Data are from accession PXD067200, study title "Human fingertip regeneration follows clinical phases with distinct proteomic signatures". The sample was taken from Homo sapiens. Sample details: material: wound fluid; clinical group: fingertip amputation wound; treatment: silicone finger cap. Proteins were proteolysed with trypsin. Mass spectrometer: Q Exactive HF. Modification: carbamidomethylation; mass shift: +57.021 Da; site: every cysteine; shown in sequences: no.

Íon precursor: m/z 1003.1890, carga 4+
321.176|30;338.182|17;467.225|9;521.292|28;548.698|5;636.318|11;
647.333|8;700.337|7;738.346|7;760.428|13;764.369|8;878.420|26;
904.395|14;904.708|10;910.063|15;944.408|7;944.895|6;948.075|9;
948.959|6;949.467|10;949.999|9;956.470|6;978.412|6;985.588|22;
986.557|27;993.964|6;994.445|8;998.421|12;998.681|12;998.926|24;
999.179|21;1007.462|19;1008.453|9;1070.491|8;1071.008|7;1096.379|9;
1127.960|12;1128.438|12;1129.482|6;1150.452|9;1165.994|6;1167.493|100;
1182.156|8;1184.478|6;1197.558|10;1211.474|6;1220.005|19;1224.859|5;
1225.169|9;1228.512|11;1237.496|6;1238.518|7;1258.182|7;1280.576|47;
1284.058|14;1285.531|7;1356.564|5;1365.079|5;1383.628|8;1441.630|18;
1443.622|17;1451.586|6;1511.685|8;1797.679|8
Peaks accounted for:
* 321.18 = y3 +SSK
* 521.29 = y5 +SI
* 636.32 = y6 +D
* 764.37 = y7 +Q
* 878.42 = y8 +N
* 1007.46 = y9 +E
* 1167.49 = y10 +C
* 1280.58 = y11 +I
* 1443.62 = y12 +Y
* 738.35 = y19³⁺
* 1224.86 = y31³⁺
* 338.18 = b3 +VHT
* 467.23 = b4 +E
* 1096.38 = b9
* 548.70 = b9²⁺
* 1451.59 = b12 +LLE
* 1797.68 = b15 +CAD
* 1127.96 = b19²⁺
* 1184.48 = b20²⁺ +L
* 1220.01 = b21²⁺ +A
* 1284.06 = b22²⁺ +K
* 1150.45 = y10-NH3
* 1356.56 = b23-H2O²⁺
* 998.68 = precursor-H2O⁴⁺
* 998.93 = precursor-NH3⁴⁺
* 999.18 = precursor-NH3⁴⁺ 13C
Possible identities:
1. VHTECCHGDLLECADDRADLAKYICENQDSISSK - near certain, 99%
Mods: only the fixed ones; Chemical formula: C162H257N49O62S4; Theoretical neutral mass: 4008.7347 Da; Matched intensity: 57%; Bonds covered: 17 of 33; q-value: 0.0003; Source protein: Albumin (ALB, P02768); Position in protein: 265-298; Observed mass: 4008.727 Da